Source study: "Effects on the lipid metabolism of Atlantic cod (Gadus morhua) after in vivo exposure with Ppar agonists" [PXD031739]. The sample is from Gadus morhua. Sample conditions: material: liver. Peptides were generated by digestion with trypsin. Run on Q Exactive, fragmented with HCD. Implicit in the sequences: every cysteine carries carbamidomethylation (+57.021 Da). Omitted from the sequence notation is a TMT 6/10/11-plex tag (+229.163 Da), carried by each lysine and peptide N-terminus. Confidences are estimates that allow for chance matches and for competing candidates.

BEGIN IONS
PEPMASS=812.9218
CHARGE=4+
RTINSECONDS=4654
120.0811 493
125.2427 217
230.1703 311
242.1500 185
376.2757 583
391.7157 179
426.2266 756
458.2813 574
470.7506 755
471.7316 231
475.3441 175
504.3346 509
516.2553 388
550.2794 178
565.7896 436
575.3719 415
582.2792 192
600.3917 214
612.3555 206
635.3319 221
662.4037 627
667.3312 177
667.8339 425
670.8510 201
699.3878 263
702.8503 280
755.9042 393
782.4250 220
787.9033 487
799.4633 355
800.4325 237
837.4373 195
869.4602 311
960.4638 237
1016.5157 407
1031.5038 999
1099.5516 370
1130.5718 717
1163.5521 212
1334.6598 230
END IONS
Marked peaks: 376.2757 [y1]; 504.3346 [y3]; 575.3719 [y4]; 662.4037 [y5]; 799.4633 [y6]; 1016.5157 [y8]; 1163.5521 [y9]; 582.2792 [y9++]; 667.3312 [y11++]; 702.8503 [y12++]; 787.9033 [y14++]; 837.4373 [y15++]; 458.2813 [b2]; 612.3555 [b4]; 699.3878 [b5]; 800.4325 [b6]; 960.4638 [b7]; 1031.5038 [b8]; 1130.5718 [b9]; 1334.6598 [b11]; 1099.5516 [y9-CH4SO]; 550.2794 [y9-CH4SO++]; 635.3319 [y11-CH4SO++]; 670.8510 [y12-CH4SO++]; 755.9042 [y14-CH4SO++]; 782.4250 [b6-H2O]; 242.1500 [internal LGA]; 120.0811 [F immonium]; 230.1703 [cleaved tag]
Likeliest peptide: VEPGSTCAVFGLGAVGLAAVM[Oxidation]GCHSAGAK (firm)
Elemental formula: C134[13C]8H232N36[15N]2O42S3
Calculated monoisotopic mass: 3247.6558 Da
Intensity explained: 72%
Bonds covered: 19 of 28
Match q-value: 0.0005
Protein match: Alcohol dehydrogenase 8b (LOC115543782, A0A8C5CKV0)
Species: Gadus morhua
Observed mass: 3247.658 Da